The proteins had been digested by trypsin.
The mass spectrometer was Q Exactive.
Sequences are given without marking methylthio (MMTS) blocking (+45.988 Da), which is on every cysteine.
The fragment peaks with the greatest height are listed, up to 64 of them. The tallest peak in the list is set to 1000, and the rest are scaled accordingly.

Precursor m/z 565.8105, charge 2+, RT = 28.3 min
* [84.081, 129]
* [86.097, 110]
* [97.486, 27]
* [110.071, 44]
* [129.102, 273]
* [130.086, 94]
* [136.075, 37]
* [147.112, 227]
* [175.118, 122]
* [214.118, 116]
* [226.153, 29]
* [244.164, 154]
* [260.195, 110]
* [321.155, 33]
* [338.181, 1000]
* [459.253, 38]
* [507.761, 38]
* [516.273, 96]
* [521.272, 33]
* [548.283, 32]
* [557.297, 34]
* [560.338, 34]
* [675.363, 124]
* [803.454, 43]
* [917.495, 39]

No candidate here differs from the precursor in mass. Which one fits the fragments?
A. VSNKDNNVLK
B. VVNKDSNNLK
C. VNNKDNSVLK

The peptide is VNNKDNSVLK (C).

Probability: 0.99
Fragment assignments: immonium K-17 = 84.081; immonium L/I = 86.097; y1-18 = 129.102; y1-17 = 130.086; y1 = 147.112; b2 = 214.118; y2 = 260.195; y6(2+) = 338.181; y8(2+) = 459.253; y9-17(2+) = 507.761; y9(2+) = 516.273; parent-17(2+) = 557.297; y5 = 560.338; y6 = 675.363; y7 = 803.454; y8 = 917.495